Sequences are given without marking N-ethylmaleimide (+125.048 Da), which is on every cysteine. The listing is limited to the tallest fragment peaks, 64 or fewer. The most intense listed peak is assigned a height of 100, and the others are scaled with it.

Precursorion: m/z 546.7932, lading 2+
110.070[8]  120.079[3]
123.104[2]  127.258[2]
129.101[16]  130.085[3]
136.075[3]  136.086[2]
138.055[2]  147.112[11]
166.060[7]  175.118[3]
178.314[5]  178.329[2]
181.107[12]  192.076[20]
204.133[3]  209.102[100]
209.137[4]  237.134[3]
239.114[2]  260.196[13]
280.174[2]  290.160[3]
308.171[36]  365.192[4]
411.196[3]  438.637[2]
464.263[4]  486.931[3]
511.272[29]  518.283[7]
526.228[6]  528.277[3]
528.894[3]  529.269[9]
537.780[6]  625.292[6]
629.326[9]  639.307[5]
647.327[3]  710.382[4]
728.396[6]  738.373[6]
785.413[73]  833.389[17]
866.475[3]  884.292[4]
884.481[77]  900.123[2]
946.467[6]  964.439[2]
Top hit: AHVGVTH(ox)DIK (prob. 75%)
Observed mass: 1091.572 Da
Annotation: 147.112: y(1); 260.196: y(2); 528.277: y(4); 629.326: y(5); 728.396: y(6); 785.413: y(7); 884.481: y(8); 511.272: y(9)^2; 209.102: b(2); 308.171: b(3); 365.192: b(4); 464.263: b(5); 833.389: b(8); 946.467: b(9); 129.101: y(1)-H2O; 130.085: y(1)-NH3; 710.382: y(6)-H2O; 866.475: y(8)-H2O; 290.160: b(3)-H2O; 181.107: a(2); 280.174: a(3); 537.780: precursor-H2O^2; 209.137: int. HV-CO; 237.134: int. HV; 411.196: int. GVTH(ox); 110.070: Imm-H

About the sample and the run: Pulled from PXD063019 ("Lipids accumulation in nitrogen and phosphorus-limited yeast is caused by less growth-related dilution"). The study covers Yarrowia lipolytica and Rhodotorula toruloides. Sample conditions: strain: IFO0880; material: cells; method: label-free data-dependent acquisition, Orbitrap Fusion Lumos. The proteins underwent trypsin digestion. For these spectra the fragmentation method was HCD.